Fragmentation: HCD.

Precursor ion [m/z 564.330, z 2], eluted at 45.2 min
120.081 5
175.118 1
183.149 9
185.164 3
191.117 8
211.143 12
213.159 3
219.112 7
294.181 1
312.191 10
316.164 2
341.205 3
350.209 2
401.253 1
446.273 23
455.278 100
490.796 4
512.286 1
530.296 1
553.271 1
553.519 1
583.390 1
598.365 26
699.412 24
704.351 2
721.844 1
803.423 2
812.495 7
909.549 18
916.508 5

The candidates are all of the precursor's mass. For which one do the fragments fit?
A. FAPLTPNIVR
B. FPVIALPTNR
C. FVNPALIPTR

Chosen: A (FAPLTPNIVR). Tally of matched b and y ions: 11 for A, 2 for B and 2 for C.

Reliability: 0.99
Fragment annotation: y8++ = 455.278, y5 = 598.365, y6 = 699.412, y8-H2O++ = 446.273, y8 = 909.549, int(PL) = 211.143, int(PLT) = 312.191, int(PL-CO) = 183.149, a2 = 191.117, y7 = 812.495, b2 = 219.112, imm. F = 120.081, y9++ = 490.796, int(IV-CO) = 185.164, int(IV) = 213.159, y6-H2O++ = 341.205, y6++ = 350.209, b3 = 316.164, int(PLT-H2O) = 294.181, b5 = 530.296, y1 = 175.118, b5-H2O = 512.286